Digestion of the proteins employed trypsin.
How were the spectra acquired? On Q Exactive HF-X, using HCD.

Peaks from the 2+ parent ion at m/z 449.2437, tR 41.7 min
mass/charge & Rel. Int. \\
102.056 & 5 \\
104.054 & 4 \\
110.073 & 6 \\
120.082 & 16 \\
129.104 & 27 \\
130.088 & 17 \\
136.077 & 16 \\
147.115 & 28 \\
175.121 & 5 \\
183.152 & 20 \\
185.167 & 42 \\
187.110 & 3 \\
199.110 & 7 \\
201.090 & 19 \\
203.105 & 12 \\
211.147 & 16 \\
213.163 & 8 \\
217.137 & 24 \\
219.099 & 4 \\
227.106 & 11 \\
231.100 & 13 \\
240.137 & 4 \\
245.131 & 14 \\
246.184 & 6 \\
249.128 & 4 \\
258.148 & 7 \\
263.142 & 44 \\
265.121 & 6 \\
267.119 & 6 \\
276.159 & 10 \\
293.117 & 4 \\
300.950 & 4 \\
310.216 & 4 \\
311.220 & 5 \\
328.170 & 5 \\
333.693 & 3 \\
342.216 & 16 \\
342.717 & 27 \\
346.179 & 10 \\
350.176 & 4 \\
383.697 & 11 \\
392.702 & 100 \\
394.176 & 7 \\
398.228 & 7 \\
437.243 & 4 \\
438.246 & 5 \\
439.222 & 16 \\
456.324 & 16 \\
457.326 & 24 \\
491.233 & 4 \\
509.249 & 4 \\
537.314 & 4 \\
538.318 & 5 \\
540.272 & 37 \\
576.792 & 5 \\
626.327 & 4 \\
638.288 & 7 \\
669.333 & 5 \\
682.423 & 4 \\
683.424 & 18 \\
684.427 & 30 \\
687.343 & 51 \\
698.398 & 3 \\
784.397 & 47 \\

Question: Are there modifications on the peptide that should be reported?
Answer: No reportable modification.

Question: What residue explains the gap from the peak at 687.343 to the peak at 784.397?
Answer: They sit 97.054 apart, and that matches proline (P) (residue mass 97.053).

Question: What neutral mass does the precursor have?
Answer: The calculation (m/z − 1.00728) × 2 returns 896.473 Da.

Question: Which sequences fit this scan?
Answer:
  LPFTYEK, probability 0.99

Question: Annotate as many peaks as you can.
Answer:
102.056 imm. E
120.082 imm. F
129.104 y1-H2O
130.088 y1-NH3
136.077 imm. Y
147.115 y1
183.152 a2
211.147 b2
217.137 int. PF-CO
245.131 int. PF
249.128 int. FT
258.148 y2-H2O
265.121 int. TY
276.159 y2
293.117 int. YE
328.170 int. PFT-H2O
346.179 int. PFT
383.697 y6-H2O++
392.702 y6++
439.222 y3
509.249 int. PFTY
540.272 y4
638.288 int. PFTYE
669.333 y5-H2O
687.343 y5
784.397 y6

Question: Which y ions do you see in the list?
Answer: y1, y2, y3, y4, y5 and y6.